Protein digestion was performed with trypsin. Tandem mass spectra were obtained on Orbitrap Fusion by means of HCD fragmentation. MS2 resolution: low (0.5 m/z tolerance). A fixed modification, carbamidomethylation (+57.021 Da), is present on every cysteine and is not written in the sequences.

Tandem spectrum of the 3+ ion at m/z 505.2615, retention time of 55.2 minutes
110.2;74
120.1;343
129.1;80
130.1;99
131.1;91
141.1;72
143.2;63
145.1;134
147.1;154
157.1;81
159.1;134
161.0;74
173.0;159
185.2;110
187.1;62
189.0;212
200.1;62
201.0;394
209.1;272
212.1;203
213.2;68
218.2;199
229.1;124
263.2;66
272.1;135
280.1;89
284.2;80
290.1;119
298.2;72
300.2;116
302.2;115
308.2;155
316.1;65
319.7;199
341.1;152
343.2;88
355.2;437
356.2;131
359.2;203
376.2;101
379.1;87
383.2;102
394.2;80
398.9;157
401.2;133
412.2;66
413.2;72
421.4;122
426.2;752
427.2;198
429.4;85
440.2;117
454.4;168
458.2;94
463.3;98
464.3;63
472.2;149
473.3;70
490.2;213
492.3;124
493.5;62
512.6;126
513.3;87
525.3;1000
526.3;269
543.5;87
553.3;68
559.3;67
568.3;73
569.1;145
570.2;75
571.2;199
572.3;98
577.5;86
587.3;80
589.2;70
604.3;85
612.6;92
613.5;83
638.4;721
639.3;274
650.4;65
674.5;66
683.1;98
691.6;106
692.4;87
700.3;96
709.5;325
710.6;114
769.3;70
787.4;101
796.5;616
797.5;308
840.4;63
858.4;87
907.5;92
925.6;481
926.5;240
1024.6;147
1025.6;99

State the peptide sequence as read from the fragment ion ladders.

For precursor m/z 505.2615 and charge 3+: neutral mass 1512.763 Da.

y ladder from the C-terminus, baseline water + proton = 19.018:
y1 147.1: +128.1 = K/Q
y2 218.2: +71.1 = A
y3 355.2: +137.0 = H
y4 426.2: +71.0 = A
y5 525.3: +99.1 = V
y6 638.4: +113.1 = L/I
y7 709.5: +71.1 = A
y8 796.5: +87.0 = S
y9 925.6: +129.1 = E
y10 1024.6: +99.0 = V
Spacing between the final y ion and MH+: 489.2 = an unassigned stretch

b ions read from the N-terminal end; the starting point is a proton (1.007):
b2 189.0: +188.0 = a gap (could be G + M, or S + T, in either order)
b3 290.1: +101.1 = T
b5 490.2: +200.1 = a gap (could be A + E, or L/I + S, or T + V, in either order)
b6 589.2: +99.0 = V

Reading, N- to C-terminus: <188.0>T<200.1>VESALVAHA(K/Q) (unresolved stretches are given as masses). I and L are not distinguished.

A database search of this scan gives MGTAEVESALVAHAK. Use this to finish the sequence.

188.0 Da is MG, whose residues add up to 188.062.
200.1 Da is AE, whose residues add up to 200.080.
Peptide mass: 1512.761 Da (calculated).

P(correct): 0.99
Ion assignments: 147.1 [y1+], 218.2 [y2+], 355.2 [y3+], 426.2 [y4+], 525.3 [y5+], 263.2 [y5++], 638.4 [y6+], 319.7 [y6++], 709.5 [y7+], 796.5 [y8+], 398.9 [y8++], 925.6 [y9+], 463.3 [y9++], 1024.6 [y10+], 577.5 [y11++], 189.0 [b2+], 290.1 [b3+], 490.2 [b5+], 589.2 [b6+], 129.1 [y1-H2O+], 130.1 [y1-NH3+], 200.1 [y2-H2O+], 272.1 [b3-H2O+], 343.2 [b4-H2O+], 472.2 [b5-H2O+], 700.3 [b7-H2O+], 787.4 [b8-H2O+], 394.2 [b8-H2O++], 858.4 [b9-H2O+], 161.0 [a2+], 356.2 [y3+ isotope], 427.2 [y4+ isotope], 526.3 [y5+ isotope], 639.3 [y6+ isotope], 710.6 [y7+ isotope], 797.5 [y8+ isotope], 926.5 [y9+ isotope], 1025.6 [y10+ isotope]